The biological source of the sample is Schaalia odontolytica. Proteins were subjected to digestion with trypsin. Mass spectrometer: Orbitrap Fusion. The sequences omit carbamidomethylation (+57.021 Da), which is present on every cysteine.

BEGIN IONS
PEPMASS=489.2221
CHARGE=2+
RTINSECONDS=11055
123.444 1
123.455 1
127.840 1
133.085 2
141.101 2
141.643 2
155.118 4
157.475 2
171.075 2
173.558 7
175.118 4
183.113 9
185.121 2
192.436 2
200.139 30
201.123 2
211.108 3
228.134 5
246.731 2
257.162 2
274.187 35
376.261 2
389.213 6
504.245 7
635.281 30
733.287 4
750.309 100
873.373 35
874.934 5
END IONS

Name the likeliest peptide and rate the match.
NLDMDDVR [0.99]

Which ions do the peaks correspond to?
y1 = 175.118, y2 = 274.187, y3 = 389.213, y4 = 504.245, y5 = 635.281, y6 = 750.309, b2 = 228.134, y2-NH3 = 257.162, y6-NH3 = 733.287, b2-NH3 = 211.108, a2 = 200.139

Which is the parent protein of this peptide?
Thioredoxin (APY09_01885, A0A0V8RYJ7), residues 105 to 112; it is shared, with other genes numbering 1.